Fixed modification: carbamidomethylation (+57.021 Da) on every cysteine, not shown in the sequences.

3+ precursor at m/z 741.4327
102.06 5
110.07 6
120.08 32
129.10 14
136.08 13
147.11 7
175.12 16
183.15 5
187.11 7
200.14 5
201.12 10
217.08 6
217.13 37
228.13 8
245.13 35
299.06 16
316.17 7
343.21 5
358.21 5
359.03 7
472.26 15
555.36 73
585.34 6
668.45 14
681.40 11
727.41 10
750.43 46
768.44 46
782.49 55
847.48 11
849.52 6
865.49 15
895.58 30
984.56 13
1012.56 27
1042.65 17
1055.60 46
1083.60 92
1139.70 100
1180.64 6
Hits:
  RPLASGVSPFAPFINIPLVAR | high, 99%
Calculated mass: 2221.2735 Da
Mass error: +1.2 ppm
Explained intensity: 86%
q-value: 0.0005
Observed mass: 2221.276 Da
Assignments: immonium F at 120.08; y1 at 175.12; int(VS) at 187.11; int(IN-CO) at 200.14; int(PF-CO) at 217.13; int(IN) at 228.13; int(PF) at 245.13; int(PFA) at 316.17; int(PFI) at 358.21; int(PFIN) at 472.26; y5 at 555.36; int(PFINI) at 585.34; y6 at 668.45; b7 at 681.40; b8-H2O at 750.43; b8 at 768.44; y7 at 782.49; b9-H2O at 847.48; b9 at 865.49; y8 at 895.58; b10 at 1012.56; y9 at 1042.65; a11 at 1055.60; b11 at 1083.60; y10 at 1139.70; b12 at 1180.64

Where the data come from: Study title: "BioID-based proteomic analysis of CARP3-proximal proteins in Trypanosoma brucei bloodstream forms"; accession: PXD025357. The sample derives from Trypanosoma brucei. Sample details: material: cells; time: bloodstream form. The protease here was trypsin. Spectra from Q Exactive. Fragment m/z values are singly charged equivalents where a charge could be assigned, and as recorded otherwise.